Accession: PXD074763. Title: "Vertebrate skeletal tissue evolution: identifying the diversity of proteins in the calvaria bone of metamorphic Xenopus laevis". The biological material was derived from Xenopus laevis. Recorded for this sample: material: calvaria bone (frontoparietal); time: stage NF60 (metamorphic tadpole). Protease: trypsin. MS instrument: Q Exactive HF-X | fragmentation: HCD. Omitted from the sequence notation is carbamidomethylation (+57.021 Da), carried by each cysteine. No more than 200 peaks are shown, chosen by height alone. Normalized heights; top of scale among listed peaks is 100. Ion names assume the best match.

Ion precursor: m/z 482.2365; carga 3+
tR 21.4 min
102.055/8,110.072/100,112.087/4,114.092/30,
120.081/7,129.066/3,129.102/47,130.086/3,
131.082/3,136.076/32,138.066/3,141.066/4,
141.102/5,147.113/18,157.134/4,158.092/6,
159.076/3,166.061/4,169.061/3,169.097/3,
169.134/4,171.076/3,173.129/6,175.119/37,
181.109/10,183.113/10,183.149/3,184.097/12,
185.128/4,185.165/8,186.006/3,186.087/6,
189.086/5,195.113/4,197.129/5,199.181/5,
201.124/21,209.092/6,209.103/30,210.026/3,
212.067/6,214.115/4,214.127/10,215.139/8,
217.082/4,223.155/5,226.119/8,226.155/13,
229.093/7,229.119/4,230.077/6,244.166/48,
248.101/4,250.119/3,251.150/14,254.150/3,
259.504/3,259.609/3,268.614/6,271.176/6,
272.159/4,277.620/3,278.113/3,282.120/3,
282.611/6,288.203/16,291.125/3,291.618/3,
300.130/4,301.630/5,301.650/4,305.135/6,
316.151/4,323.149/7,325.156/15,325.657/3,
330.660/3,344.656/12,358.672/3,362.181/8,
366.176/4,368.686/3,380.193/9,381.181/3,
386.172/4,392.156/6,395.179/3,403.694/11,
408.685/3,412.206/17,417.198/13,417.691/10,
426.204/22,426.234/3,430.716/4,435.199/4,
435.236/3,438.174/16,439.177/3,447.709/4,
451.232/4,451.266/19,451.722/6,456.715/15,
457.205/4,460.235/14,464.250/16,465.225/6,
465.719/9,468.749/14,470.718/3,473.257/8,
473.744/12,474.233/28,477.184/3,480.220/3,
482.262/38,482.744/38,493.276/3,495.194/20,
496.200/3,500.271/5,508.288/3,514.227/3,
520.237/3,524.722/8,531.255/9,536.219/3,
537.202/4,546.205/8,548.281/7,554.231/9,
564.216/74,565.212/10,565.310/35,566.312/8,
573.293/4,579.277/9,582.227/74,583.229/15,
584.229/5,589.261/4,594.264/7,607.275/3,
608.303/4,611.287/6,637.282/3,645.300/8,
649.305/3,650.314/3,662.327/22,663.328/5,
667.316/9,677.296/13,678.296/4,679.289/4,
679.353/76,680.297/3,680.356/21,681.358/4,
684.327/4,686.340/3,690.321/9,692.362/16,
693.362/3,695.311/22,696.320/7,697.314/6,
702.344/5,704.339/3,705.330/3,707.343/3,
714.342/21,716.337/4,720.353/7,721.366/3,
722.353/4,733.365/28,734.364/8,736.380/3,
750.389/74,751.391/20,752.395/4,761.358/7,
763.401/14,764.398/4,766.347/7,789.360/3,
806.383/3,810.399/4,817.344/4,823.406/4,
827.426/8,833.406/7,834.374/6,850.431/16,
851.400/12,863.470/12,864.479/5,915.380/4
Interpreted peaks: y1 (175.119) | y2 (288.203) | y3 (451.266) | y4 (565.310) | y5 (679.353) | y6 (750.389) | y7 (863.470) | b2 (209.103) | b3 (323.149) | b4 (438.174) | b5 (495.194) | b5++ (248.101) | b6 (582.227) | b6++ (291.618) | b7 (695.311) | b8 (766.347) | y1-NH3 (158.092) | y2-NH3 (271.176) | y4-NH3 (548.281) | y5-NH3 (662.327) | y6-NH3 (733.365) | b3-H2O (305.135) | b5-H2O (477.184) | b6-H2O (564.216) | b6-H2O++ (282.611) | b7-H2O (677.296) | a2 (181.109) | a6 (554.231) | a7 (667.316) | internal-LA-CO (157.134) | internal-SL-CO (173.129) | internal-SL-H2O (183.113) | internal-LA (185.128) | internal-AN (186.087) | internal-SL (201.124) | internal-NN (229.093) | internal-ND (230.077) | internal-NY-CO (250.119) | internal-SLA-H2O (254.150) | internal-SLA (272.159) | internal-NY (278.113) | internal-ANN (300.130) | internal-NNY (392.156) | immonium H (110.072) | immonium R-NH3 (112.087) | immonium Y (136.076) | b4 isotope (439.177) | b5 isotope (496.200) | y4 isotope (566.312) | b6 isotope (583.229) | b6 2nd isotope (584.229) | y5-NH3 isotope (663.328) | b7-H2O isotope (678.296) | y5 isotope (680.356) | y5 2nd isotope (681.358) | b7 isotope (696.320) | y6-NH3 isotope (734.364) | y6 isotope (751.391) | y6 2nd isotope (752.395) | y7 isotope (864.479)
Peptide call: HANDGSLANNYLR [0.99]
Modified residues: none; Molecular formula: C60H93N21O21; Calculated mass: 1443.6855 Da; Matched intensity: 48%; Backbone bonds with an ion: 11 of 12; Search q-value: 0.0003; Measured neutral mass: 1443.688 Da; Residues whose order the peaks leave open: H1-A2